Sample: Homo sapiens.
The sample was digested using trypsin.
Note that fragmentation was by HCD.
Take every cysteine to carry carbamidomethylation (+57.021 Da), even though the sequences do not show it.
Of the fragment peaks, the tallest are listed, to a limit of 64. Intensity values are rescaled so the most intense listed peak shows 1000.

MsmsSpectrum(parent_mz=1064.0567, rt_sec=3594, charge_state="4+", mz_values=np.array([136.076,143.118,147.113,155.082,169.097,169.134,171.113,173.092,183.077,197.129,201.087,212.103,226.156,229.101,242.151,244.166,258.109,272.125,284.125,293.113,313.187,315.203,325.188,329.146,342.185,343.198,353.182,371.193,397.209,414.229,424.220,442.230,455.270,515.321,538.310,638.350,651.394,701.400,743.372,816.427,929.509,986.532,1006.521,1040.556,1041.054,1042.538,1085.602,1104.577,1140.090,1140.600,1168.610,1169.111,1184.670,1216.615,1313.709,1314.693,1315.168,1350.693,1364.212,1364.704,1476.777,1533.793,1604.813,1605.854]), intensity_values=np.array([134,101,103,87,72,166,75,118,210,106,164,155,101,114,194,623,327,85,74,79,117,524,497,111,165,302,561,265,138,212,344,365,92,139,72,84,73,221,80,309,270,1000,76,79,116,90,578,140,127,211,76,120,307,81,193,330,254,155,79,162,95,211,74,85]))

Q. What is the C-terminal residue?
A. Lysine, K.

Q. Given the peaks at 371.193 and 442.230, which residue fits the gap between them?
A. For a gap of 71.037, the match is alanine (A), with residue mass 71.037.

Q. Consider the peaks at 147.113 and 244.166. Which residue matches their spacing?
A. That is a gap of 97.053, so it matches proline (P) (residue mass 97.053).

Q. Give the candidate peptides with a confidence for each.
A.
* EAGLAPVPMIIFAKDGHFALEELAQAGYEVVGLDWTVAPK (0.99)

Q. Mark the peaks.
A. y1 147.113 | y2 244.166 | y3 315.203 | y5 515.321 | y6 701.400 | y7 816.427 | y8 929.509 | y9 986.532 | y10 1085.602 | y11 1184.670 | y12 1313.709 | y13 1476.777 | y14 1533.793 | y25²⁺ 1350.693 | b2 201.087 | b3 258.109 | b4 371.193 | b5 442.230 | b7 638.350 | b21²⁺ 1104.577 | b22²⁺ 1169.111 | y2-H2O 226.156 | b2-H2O 183.077 | b4-H2O 353.182 | b5-H2O 424.220 | a2 173.092 | a4 343.198 | GL-CO internal 143.118 | AP internal 169.097 | PV-CO internal 169.134 | GL internal 171.113 | PV internal 197.129 | PM internal 229.101 | AGL internal 242.151 | YE internal 293.113 | LAQ internal 313.187 | PMI internal 342.185 | PMII internal 455.270 | PVPMI internal 538.310 | PVPMII internal 651.394 | imm Y 136.076

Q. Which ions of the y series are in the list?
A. y1, y2, y3, y5, y6, y7, y8, y9, y10, y11, y12, y13, y14 and y25.

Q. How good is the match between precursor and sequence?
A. Error in ppm: +1.4 (calculated m/z 1064.0552).